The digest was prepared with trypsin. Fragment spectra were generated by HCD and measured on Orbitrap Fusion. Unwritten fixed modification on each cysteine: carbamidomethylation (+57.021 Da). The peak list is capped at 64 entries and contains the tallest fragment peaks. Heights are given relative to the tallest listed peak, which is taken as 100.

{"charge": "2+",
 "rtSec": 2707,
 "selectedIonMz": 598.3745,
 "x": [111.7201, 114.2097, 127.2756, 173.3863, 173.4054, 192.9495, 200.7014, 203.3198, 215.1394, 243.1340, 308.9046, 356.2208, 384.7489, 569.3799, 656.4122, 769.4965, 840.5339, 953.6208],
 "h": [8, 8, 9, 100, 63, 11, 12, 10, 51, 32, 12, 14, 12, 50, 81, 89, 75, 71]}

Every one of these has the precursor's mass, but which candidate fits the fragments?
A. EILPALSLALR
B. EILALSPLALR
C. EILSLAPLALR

Answer: B

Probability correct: 99%
Annotated peaks:
* 215.1394 = a2
* 243.1340 = b2
* 356.2208 = b3
* 569.3799 = y5
* 656.4122 = y6
* 769.4965 = y7
* 840.5339 = y8
* 953.6208 = y9